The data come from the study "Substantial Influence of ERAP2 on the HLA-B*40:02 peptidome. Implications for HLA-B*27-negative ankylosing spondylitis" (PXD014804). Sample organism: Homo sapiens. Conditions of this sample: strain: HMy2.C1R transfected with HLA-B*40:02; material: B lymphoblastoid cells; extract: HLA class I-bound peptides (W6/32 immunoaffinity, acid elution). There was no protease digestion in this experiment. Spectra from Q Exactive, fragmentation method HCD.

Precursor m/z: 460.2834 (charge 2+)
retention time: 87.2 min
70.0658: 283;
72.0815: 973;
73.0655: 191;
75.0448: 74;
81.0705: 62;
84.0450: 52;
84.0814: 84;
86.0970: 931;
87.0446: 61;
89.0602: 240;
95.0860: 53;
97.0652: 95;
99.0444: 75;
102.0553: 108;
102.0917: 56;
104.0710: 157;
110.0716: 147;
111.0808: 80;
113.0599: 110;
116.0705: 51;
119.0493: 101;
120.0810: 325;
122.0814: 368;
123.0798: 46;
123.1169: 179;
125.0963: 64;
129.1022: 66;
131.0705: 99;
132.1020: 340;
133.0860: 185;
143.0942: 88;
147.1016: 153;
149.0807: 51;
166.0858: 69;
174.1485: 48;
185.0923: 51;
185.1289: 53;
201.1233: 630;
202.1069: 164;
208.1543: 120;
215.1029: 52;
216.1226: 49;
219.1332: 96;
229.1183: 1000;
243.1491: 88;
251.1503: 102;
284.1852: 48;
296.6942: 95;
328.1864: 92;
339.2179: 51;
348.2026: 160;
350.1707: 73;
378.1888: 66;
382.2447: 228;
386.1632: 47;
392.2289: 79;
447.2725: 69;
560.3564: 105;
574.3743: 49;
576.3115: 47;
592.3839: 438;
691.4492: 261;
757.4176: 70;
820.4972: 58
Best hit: VEVPLHLL, confident
Mods: none; Calculated monoisotopic mass: 918.5539 Da; Bond coverage: 5 of 7; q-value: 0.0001; Neutral mass: 918.552 Da; Residues the ladder does not order: P4-L5, H6-L7
Annotation:
132.10: y1
382.24: y3
592.38: y5
296.69: y5²⁺
691.45: y6
820.50: y7
229.12: b2
328.19: b3
201.12: a2
251.15: int LH
348.20: int PLH
447.27: int VPLH
70.07: Imm-P
72.08: Imm-V
84.05: Imm-E-H2O
86.10: Imm-L/I
102.06: Imm-E
110.07: Imm-H